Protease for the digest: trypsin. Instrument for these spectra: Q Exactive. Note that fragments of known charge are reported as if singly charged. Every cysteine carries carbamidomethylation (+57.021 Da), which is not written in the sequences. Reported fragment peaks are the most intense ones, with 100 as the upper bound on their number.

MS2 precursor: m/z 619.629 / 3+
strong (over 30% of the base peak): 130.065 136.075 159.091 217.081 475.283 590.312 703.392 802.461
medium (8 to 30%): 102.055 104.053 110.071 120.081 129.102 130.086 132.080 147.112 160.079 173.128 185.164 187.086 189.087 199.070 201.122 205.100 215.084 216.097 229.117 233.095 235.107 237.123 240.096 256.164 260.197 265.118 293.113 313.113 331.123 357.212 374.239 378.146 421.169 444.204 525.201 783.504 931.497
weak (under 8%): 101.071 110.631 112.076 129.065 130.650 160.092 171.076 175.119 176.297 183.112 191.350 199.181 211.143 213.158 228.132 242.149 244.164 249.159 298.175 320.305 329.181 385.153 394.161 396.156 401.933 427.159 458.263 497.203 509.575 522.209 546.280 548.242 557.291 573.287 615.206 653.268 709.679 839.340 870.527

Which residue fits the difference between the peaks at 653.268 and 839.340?
For a gap of 186.072, the match is tryptophan (W), with residue mass 186.079.

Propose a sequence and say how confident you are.
MTYEQWSEVIDTNLK
Posterior probability: 99%

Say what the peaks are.
y1 +K at 147.11, y2 +L at 260.20, y3 +N at 374.24, y4 +T at 475.28, y5 +D at 590.31, y6 +I at 703.39, y7 +V at 802.46, y8 +E at 931.50, b2 +MT at 233.10, b3 +Y at 396.16, b4 +E at 525.20, b5 +Q at 653.27, b6 +W at 839.34, y1-H2O at 129.10, y1-NH3 at 130.09, y3-NH3 at 357.21, y4-NH3 at 458.26, y5-NH3 at 573.29, b2-H2O at 215.08, b3-H2O at 378.15, a2 at 205.10, a4 at 497.20, internal-VI-CO at 185.16, internal-SE-CO at 189.09, internal-SE-H2O at 199.07, internal-EV-CO at 201.12, internal-VI at 213.16, internal-TN at 216.10, internal-SE at 217.08, internal-NL at 228.13, internal-EV at 229.12, internal-TY-CO at 237.12, internal-TY at 265.12, internal-YE at 293.11, internal-DTN-H2O at 313.11, internal-TNL at 329.18, internal-DTN at 331.12, internal-TYE at 394.16, internal-YEQ at 421.17, internal-IDTN at 444.20, imm. Q at 101.07, imm. E at 102.06, imm. M at 104.05, imm. Y at 136.08, imm. W at 159.09